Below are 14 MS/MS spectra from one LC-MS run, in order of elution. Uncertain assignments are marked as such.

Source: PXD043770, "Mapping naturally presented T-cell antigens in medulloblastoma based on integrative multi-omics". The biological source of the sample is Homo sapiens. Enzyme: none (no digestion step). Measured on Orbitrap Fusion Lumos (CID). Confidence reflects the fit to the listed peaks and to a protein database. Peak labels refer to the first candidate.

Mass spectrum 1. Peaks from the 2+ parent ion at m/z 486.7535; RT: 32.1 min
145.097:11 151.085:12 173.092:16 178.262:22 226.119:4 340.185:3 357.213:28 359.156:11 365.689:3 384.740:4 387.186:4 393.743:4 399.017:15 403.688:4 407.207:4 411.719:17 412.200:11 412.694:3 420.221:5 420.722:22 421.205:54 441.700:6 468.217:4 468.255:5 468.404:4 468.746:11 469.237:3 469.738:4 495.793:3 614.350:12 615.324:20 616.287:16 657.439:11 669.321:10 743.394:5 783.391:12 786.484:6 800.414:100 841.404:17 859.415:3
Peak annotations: 357.213: y3; 614.350: y5; 743.394: y6; 800.414: y7; 173.092: b2; 359.156: b4; 616.287: b6; 841.404: b8; 421.205: b8^2; 340.185: y3-NH3; 783.391: y7-NH3; 469.237: b5-H2O; 412.200: b8-H2O^2; 412.694: b8-NH3^2; 145.097: a2; 226.119: int(PQ); 387.186: int(EKE)
Candidates: {"TAGEKEPQL": 0.99}

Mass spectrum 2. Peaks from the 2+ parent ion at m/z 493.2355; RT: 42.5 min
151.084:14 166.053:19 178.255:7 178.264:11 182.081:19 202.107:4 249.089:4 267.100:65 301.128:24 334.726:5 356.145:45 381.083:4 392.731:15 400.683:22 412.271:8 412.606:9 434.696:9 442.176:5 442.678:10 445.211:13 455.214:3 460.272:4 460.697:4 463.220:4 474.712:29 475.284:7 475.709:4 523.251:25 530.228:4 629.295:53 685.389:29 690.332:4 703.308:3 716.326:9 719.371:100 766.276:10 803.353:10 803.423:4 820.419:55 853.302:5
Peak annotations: 166.053: y1; 267.100: y2; 463.220: y4; 523.251: b5; 719.371: b7; 820.419: b8; 249.089: y2-H2O; 445.211: y4-H2O
Candidates: {"VPNPDPVTM[Oxidation]": 0.90}

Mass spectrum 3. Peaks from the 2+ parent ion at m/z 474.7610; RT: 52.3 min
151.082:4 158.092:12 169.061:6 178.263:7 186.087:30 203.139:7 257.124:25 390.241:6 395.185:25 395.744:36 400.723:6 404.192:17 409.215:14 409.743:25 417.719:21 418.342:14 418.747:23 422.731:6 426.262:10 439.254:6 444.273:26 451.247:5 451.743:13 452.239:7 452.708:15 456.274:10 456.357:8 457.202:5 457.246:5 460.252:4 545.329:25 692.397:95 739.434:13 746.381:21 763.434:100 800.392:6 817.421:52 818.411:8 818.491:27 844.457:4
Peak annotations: 203.139: y2; 545.329: y5; 692.397: y6; 763.434: y7; 186.087: b2; 257.124: b3; 404.192: b4; 746.381: b7; 817.421: b8; 409.215: b8^2; 169.061: b2-NH3; 800.392: b8-NH3; 158.092: a2
Candidates: {"NAAFKDVAL": 0.99}

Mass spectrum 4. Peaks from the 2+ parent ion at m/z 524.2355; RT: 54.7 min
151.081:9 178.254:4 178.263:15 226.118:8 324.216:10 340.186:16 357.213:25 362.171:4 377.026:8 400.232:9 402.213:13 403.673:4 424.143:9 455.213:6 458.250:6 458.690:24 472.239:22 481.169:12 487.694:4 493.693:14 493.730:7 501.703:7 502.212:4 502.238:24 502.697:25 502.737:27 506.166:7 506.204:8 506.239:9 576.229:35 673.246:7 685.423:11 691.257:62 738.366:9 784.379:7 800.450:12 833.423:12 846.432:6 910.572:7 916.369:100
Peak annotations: 357.213: y3; 472.239: y4; 576.229: b5; 691.257: b6; 916.369: b8; 340.186: y3-NH3; 455.213: y4-NH3; 673.246: b6-H2O; 226.118: int(PQ)
Candidates: {"YPDAEDPQL": 0.90}

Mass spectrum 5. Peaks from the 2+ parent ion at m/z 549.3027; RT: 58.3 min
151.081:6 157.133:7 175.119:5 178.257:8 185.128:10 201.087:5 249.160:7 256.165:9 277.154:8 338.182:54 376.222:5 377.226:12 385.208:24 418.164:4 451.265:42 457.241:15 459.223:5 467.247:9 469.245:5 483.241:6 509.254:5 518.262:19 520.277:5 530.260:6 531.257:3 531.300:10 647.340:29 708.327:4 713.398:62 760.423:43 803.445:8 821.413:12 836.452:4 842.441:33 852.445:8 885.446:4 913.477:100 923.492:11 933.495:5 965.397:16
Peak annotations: 175.119: y1; 338.182: y2; 451.265: y3; 713.398: y5; 842.441: y6; 913.477: y7; 457.241: y7^2; 185.128: b2; 256.165: b3; 385.208: b4; 647.340: b6; 760.423: b7; 923.492: b8; 530.260: b5-H2O; 157.133: a2; 201.087: int(AE); 249.160: int(IY-CO); 277.154: int(IY); 376.222: int(YVI)
Candidates: {"ALAEYVIYR": 0.99}

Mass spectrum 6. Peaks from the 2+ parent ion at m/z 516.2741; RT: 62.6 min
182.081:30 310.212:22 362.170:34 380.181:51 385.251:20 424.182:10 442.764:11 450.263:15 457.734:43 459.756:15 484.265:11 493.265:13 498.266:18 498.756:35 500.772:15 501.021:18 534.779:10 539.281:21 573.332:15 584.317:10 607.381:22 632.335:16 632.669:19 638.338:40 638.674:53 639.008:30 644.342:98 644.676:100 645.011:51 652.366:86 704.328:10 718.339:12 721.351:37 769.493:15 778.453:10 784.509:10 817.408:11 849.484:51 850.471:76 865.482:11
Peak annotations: 182.081: y1; 380.181: y3; 493.265: y4; 539.281: b6; 652.366: b7; 850.471: b9; 362.170: y3-H2O; 718.339: y7-H2O; 817.408: y8-H2O
Candidates: {"VPVGGELPTY": 0.90}
Probable co-eluting peptide: VPIPTVNQY, 2+, precursor 515.78. Ions: 310.212: b3; 424.182: y3; 607.381: b6; 721.351: y6; 849.484: b8

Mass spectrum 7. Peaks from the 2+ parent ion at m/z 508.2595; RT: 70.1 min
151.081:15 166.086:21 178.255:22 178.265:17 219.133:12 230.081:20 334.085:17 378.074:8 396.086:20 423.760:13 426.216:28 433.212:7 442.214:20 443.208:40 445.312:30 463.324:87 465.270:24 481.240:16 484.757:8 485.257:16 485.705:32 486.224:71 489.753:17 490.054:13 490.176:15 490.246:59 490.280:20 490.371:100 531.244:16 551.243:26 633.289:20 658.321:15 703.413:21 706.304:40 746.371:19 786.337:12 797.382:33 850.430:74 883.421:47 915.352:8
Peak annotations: 166.086: y1; 465.270: y4; 551.243: b5; 850.430: b8; 633.289: b6-NH3
Candidates: {"DYGSKVSLF": 0.65}

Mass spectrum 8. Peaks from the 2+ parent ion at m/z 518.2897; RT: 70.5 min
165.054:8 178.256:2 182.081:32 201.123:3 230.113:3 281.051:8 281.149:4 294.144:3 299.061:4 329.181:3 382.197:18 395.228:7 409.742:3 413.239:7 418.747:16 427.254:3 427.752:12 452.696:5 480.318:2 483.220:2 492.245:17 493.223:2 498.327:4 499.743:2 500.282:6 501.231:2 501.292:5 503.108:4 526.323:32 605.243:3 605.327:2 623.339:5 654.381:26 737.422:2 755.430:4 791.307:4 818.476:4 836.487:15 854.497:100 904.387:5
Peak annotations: 182.081: y1; 281.149: y2; 382.197: y3; 623.339: y5; 413.239: b4; 526.323: b5; 654.381: b6; 755.430: b7; 854.497: b8; 492.245: y4-H2O; 605.327: y5-H2O; 395.228: b4-H2O; 737.422: b7-H2O; 836.487: b8-H2O; 498.327: a5; 201.123: int(TV); 230.113: int(QT); 329.181: int(QTV)
Candidates: {"EAVLIQTVY": 0.99}

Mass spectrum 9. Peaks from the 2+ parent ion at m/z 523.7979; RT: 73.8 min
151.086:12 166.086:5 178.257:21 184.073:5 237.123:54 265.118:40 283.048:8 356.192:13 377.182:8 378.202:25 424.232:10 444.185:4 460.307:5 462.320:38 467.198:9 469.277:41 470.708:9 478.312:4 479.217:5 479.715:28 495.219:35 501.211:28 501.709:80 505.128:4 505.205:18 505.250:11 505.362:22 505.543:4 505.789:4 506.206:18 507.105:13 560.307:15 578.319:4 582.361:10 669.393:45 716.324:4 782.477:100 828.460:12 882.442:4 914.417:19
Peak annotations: 469.277: y5; 582.361: y6; 669.393: y7; 782.477: y8; 265.118: b2; 378.202: b3; 578.319: b5; 560.307: b5-H2O; 237.123: a2
Candidates: {"YTLSLPAVSP-[Amidated]": 0.90}

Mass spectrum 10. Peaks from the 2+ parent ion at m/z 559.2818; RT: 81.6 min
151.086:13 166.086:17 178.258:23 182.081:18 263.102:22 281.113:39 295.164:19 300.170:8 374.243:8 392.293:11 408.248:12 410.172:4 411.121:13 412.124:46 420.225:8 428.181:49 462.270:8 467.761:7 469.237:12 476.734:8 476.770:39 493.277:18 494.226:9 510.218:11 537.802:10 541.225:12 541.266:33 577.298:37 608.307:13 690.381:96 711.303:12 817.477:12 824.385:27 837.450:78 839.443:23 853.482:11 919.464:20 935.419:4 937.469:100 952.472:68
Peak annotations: 166.086: y1; 281.113: y2; 428.181: y3; 541.266: y4; 577.298: b5; 690.381: b6; 837.450: b7; 952.472: b8; 263.102: y2-H2O; 410.172: y3-H2O; 374.243: int(IIF)
Candidates: {"KYGDIIFDF": 0.99}

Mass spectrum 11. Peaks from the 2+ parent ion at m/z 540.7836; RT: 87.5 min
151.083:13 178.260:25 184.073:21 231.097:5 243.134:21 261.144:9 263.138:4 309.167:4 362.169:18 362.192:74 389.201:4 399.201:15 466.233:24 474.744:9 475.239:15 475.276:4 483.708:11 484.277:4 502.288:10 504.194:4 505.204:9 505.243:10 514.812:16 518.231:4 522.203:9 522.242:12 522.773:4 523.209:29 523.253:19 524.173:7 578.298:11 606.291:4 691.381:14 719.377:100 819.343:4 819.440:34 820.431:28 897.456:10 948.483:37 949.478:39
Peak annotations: 261.144: y2; 362.192: y3; 475.276: y4; 362.169: b3; 606.291: b5; 719.377: b6; 820.431: b7; 949.478: b8; 243.134: y2-H2O; 578.298: a5; 691.381: a6; 231.097: int(TE)
Candidates: {"PYTPFLTEL": 0.99}

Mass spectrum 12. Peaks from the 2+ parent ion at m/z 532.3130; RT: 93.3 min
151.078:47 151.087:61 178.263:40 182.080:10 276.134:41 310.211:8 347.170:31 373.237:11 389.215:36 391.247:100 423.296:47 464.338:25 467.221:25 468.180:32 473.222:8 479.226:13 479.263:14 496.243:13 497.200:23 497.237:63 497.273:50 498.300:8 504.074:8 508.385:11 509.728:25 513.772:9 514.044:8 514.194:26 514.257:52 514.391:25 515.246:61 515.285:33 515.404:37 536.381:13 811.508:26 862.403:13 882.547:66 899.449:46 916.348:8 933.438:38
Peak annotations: 182.080: y1; 310.211: b3; 423.296: b4; 536.381: b5; 811.508: b7; 882.547: b8; 508.385: a5
Candidates: {"IPVLIFQAY": 0.90}

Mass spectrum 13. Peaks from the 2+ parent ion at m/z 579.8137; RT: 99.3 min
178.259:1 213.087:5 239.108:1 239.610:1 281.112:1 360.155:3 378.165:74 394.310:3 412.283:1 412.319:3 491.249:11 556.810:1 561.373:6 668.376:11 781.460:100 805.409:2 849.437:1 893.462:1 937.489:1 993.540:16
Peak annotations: 281.112: y2; 378.165: y3; 491.249: y4; 668.376: b6; 781.460: b7; 993.540: b9; 360.155: y3-H2O; 213.087: int(PD)
Candidates: {"IPFPNVLPDF": 0.90}

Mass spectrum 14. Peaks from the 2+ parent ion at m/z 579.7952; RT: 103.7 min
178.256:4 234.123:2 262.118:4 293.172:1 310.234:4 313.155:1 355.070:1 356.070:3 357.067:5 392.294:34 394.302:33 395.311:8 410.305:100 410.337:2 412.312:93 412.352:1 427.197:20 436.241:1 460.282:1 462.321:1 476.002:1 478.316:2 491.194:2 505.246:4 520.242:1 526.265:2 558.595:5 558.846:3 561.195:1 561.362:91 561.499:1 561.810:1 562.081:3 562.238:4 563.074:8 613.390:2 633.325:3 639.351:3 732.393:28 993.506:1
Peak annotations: 313.155: y2; 427.197: y3; 526.265: y4; 639.351: y5; 520.242: b4; 633.325: b5; 732.393: b6; 993.506: b8
Candidates: {"EYNILVNFF": 0.90}